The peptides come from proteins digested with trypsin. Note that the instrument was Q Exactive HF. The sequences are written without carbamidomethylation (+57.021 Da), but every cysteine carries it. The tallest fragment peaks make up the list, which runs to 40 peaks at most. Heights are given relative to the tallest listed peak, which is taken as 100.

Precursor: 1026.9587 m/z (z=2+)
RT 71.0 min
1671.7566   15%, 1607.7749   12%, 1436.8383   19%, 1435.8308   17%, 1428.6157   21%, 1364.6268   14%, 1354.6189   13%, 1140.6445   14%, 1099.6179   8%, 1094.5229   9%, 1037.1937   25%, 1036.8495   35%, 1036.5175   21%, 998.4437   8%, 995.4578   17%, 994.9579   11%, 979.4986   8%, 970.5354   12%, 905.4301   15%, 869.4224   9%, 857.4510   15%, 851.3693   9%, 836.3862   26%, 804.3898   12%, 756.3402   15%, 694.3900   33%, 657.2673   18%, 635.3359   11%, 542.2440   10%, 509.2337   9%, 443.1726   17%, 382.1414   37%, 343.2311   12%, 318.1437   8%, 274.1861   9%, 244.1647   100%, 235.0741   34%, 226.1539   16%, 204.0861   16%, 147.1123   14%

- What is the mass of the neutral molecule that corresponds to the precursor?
  2051.903 Da, the result of (m/z minus 1.00728) times 2.

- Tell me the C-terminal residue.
  The residue is lysine (K).

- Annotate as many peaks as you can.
  244.1647 y2
382.1414 b3
235.0741 b2
836.3862 y13++
995.4578 precursor-CH4SO++ isotope
226.1539 y2-H2O
1671.7566 y13
147.1123 y1
804.3898 y13-CH4SO++
343.2311 y3
1607.7749 y13-CH4SO
994.9579 precursor-CH4SO++
635.3359 y5
1094.5229 y9
318.1437 b3-CH4SO
979.4986 y8

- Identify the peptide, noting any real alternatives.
    M[Oxidation]SFPFWM[Oxidation]DTKDYEVPK (0.99)

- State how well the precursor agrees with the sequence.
  Expected m/z 1026.9577; deviation +1.0 ppm.